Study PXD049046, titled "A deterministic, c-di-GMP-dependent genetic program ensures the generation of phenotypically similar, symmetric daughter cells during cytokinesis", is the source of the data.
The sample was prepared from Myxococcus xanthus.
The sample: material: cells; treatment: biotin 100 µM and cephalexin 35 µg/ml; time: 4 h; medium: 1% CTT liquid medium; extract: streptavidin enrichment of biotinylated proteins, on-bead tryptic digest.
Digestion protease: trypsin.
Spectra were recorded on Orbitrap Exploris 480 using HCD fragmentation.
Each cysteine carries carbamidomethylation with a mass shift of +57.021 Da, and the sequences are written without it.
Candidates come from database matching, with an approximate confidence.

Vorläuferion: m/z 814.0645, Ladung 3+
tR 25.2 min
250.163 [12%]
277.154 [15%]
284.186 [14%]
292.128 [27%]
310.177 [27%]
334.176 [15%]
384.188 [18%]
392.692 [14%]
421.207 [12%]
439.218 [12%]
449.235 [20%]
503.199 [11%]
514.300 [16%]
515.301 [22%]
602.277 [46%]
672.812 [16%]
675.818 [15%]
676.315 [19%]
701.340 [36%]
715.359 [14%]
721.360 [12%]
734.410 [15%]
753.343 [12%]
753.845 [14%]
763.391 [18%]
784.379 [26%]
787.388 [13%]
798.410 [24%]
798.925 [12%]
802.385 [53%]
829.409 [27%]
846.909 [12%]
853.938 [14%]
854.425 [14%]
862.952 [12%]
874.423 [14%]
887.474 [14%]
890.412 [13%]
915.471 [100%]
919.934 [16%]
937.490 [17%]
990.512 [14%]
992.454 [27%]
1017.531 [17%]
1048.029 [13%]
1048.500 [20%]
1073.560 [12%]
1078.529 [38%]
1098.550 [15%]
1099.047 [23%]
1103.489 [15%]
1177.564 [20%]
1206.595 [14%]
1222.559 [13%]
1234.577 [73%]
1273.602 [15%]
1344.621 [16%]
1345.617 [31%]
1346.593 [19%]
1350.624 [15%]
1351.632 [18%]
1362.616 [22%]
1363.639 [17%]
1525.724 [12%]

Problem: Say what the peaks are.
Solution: y2 (310.177), y3 (439.218), y5 (715.359), y6 (829.409), y7 (992.454), y9 (1177.564), y10 (1234.577), y11 (1362.616), y12 (1525.724), b4 (503.199), b5 (602.277), b6 (701.340), b7 (802.385), b8 (915.471), b9 (1078.529), b10 (1206.595), b16 2+ (919.934), y3-H2O (421.207), y8-NH3 (1103.489), y11-H2O (1344.621), y11-NH3 (1345.617), y11-H2O 2+ (672.812), b7-H2O (784.379), b7-H2O 2+ (392.692), b8-H2O 2+ (449.235), a8 (887.474), LY internal (277.154), YQ internal (292.128)

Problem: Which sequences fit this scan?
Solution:
1) ARCDVVTLYQGGQYNLYEYK	high, 90%

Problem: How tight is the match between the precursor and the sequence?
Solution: Referenced to the computed m/z of 814.0582, the error is +7.7 ppm.